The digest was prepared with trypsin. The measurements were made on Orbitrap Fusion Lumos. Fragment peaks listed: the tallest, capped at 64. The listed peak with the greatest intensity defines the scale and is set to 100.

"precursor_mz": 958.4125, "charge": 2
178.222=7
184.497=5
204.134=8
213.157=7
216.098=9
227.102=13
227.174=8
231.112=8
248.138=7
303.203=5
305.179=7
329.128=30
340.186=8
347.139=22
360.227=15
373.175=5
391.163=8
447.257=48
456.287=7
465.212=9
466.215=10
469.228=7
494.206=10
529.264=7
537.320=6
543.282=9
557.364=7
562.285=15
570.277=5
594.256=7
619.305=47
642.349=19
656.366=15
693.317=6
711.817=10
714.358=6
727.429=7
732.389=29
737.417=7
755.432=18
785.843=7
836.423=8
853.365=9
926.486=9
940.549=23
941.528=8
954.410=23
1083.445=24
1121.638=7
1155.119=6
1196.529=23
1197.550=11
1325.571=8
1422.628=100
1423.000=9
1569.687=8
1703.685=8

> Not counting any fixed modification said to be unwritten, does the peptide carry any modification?
Yes, report carbamidomethylation on C10 and carbamidomethylation on C13.

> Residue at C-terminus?
Lysine (K).

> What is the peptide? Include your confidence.
MSQFPEIETC[Carbamidomethyl]VEC[Carbamidomethyl]SAK
Chance of being right: 99%

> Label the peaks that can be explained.
y3 +SAK at 305.179, y4 +C[Carbamidomethyl] at 465.212, y5 +E at 594.256, y6 +V at 693.317, y7 +C[Carbamidomethyl] at 853.365, y8 +T at 954.410, y9 +E at 1083.445, y10 +I at 1196.529, y11 +E at 1325.571, y12 +P at 1422.628, y12^2 at 711.817, y13 +F at 1569.687, b3 +MSQ at 347.139, b4 +F at 494.206, b3-18 at 329.128, a4 at 466.215, int PEI at 340.186, int PEIE at 469.228, int PEIET at 570.277

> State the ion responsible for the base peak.
The signal at m/z 1422.628 is annotated y12: the last 12 residues (PEIETCVECSAK), charge 1+.

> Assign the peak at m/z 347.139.
Peak m/z 347.139 -> b3: the first 3 residues (MSQ), charge 1+.

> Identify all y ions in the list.
y3, y4, y5, y6, y7, y8, y9, y10, y11, y12 and y13.

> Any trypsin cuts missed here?
None.